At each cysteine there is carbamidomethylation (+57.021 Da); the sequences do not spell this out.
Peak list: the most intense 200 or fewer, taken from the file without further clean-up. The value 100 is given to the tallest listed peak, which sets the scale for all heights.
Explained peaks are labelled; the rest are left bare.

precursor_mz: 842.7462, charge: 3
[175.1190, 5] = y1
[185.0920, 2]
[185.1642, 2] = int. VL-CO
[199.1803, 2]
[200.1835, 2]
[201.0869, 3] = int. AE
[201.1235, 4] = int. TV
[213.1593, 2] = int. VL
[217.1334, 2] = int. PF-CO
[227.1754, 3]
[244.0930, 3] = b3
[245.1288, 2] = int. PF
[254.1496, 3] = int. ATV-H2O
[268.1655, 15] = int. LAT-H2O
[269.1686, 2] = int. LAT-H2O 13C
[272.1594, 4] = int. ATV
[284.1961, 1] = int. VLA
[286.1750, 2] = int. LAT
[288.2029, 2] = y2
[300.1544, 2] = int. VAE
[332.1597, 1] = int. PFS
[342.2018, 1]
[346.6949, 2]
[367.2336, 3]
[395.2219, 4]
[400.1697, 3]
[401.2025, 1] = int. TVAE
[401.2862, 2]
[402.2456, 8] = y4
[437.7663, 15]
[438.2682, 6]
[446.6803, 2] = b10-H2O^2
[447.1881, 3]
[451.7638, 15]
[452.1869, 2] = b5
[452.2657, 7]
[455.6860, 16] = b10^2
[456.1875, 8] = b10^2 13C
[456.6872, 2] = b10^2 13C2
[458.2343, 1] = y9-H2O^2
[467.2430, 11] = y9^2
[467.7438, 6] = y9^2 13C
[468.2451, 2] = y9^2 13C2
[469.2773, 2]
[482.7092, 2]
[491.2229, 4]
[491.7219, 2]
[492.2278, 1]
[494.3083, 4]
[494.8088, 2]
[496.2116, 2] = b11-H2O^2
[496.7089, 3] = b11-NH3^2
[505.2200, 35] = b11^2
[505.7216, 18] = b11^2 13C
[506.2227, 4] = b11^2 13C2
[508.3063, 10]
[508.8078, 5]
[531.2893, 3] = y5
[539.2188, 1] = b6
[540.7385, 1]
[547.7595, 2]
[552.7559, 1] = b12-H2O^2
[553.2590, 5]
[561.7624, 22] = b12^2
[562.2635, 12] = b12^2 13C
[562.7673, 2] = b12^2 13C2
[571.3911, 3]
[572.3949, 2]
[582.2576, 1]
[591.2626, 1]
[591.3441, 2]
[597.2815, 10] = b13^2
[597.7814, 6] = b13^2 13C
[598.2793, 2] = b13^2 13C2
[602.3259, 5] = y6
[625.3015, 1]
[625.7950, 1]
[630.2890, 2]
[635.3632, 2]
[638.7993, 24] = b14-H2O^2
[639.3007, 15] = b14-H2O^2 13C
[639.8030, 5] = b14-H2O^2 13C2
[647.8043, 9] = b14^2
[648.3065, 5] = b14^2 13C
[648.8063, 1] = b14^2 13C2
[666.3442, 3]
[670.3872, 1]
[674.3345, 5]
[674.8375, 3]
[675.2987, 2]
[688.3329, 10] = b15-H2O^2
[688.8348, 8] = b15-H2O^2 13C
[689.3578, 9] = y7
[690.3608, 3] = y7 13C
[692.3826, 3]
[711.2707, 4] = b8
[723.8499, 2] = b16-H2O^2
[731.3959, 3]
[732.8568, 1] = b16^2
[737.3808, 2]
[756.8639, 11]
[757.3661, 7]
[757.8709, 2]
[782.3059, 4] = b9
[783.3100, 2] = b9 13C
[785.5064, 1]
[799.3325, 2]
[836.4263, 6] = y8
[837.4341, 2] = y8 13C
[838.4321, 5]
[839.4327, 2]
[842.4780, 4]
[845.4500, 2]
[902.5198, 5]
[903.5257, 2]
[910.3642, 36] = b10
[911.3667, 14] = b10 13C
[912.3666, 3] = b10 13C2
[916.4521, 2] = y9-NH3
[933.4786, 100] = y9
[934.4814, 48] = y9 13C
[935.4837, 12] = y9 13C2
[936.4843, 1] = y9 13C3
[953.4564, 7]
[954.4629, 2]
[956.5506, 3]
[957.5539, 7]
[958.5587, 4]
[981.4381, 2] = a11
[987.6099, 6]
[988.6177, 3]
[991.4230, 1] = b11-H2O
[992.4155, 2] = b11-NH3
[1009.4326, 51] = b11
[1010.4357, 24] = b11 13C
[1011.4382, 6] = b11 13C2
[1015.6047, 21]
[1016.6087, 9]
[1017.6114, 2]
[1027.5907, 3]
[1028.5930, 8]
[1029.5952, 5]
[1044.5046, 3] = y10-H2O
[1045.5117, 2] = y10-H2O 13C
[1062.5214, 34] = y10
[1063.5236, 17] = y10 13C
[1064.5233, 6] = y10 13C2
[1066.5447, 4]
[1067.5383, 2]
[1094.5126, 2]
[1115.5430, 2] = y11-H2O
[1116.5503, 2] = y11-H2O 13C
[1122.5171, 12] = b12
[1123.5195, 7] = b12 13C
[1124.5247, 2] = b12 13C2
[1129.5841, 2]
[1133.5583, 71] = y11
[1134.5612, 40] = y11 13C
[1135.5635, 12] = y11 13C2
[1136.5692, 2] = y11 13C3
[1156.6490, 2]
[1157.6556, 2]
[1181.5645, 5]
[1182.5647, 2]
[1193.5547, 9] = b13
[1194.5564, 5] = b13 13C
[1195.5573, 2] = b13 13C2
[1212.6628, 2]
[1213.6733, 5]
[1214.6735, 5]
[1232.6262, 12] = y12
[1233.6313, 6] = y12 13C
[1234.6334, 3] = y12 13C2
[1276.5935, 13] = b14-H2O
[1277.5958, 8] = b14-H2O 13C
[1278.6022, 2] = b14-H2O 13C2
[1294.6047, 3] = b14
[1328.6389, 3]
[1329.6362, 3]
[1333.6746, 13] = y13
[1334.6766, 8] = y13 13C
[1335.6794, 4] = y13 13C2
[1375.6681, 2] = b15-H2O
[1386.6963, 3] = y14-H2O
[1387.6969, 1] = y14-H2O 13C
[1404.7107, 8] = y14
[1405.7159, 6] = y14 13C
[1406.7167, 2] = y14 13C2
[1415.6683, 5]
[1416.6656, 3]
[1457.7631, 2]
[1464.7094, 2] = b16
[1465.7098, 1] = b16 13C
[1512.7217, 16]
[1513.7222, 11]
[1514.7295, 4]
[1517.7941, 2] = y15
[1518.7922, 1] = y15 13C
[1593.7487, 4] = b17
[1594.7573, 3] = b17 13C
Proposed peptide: DGAAHSGDAQVLATVAEPFSAEGGLR
Match confidence: very strong, 99%
PTMs: none
Calculated mass: 2525.2146 Da
Matched intensity: 74%
Bond coverage: 20 of 25
Neutral mass: 2525.217 Da
Residues whose order the peaks leave open: D1-A3, A4-H5, G7-D8
Looks chimeric with: LLDQGQAGDNVGLLLR/2 at m/z 841.47, with 227.1754 is b2 | 342.2018 is b3 | 401.2862 is y3 | 571.3911 is y5 | 956.5506 is y9 | 1027.5907 is y10 | 1212.6628 is y12

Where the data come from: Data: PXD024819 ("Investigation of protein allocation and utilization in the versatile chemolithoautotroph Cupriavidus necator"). The origin of the sample is Cupriavidus necator H16. Sample details: strain: H16 (DSM 428); genome: GCA_000009285.2; material: whole cells; setting: chemostat steady state; medium: minimal medium, ammonium limitation (fructose carbon source); dilution rate: 0.25 per hour. Proteolysis: trypsin. The instrument was Q Exactive HF, and the fragmentation method was HCD.